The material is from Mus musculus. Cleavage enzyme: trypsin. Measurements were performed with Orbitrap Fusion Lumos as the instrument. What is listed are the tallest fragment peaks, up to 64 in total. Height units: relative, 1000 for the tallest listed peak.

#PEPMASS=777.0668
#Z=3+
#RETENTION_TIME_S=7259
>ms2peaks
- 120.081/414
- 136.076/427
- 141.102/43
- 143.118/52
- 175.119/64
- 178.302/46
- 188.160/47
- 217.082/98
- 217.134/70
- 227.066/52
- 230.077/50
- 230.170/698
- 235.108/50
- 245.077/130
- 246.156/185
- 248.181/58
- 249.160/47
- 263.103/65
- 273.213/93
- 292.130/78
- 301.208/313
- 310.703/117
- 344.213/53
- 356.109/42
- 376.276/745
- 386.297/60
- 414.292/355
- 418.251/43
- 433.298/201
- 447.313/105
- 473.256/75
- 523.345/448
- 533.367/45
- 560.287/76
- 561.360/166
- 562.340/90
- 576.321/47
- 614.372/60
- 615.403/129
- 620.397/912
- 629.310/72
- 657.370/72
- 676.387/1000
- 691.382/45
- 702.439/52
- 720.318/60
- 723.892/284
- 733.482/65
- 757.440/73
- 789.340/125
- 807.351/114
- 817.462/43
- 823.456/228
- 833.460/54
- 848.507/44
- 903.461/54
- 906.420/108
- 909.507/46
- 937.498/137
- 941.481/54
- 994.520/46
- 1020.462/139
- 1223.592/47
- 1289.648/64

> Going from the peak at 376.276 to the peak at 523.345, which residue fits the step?
A residue mass of 147.068, that of phenylalanine (F), matches the observed gap of 147.069.

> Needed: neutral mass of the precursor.
That works out to 2328.179 Da: (m/z − 1.00728) × 3.

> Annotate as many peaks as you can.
{"376.276": "y1 +K[TMT6plex]", "523.345": "y2 +F", "620.397": "y3 +P", "310.703": "y3++", "733.482": "y4 +L", "848.507": "y5 +D", "301.208": "b1 +[TMT6plex]-A", "414.292": "b2 +L", "561.360": "b3 +F", "676.387": "b4 +D", "823.456": "b5 +F", "937.498": "b6 +N", "994.520": "b7 +G", "1223.592": "b9 +ND", "273.213": "a1", "386.297": "a2", "533.367": "a3", "909.507": "a6", "217.082": "int. DE-CO", "227.066": "int. DE-H2O", "230.077": "int. ND", "235.108": "int. FD-CO", "245.077": "int. DE", "263.103": "int. FD", "120.081": "F immonium", "230.170": "intact tag"}

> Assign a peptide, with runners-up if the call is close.
[TMT6plex]-ALFDFNGNDEEDLPFK[TMT6plex] - 99%

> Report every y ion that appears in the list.
y1, y2, y3, y4 and y5.

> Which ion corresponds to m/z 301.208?
The signal at m/z 301.208 is annotated b1: the first residue (A), charge 1+.

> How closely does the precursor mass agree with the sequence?
By calculation the m/z is 777.0633, which means an error of +4.5 ppm.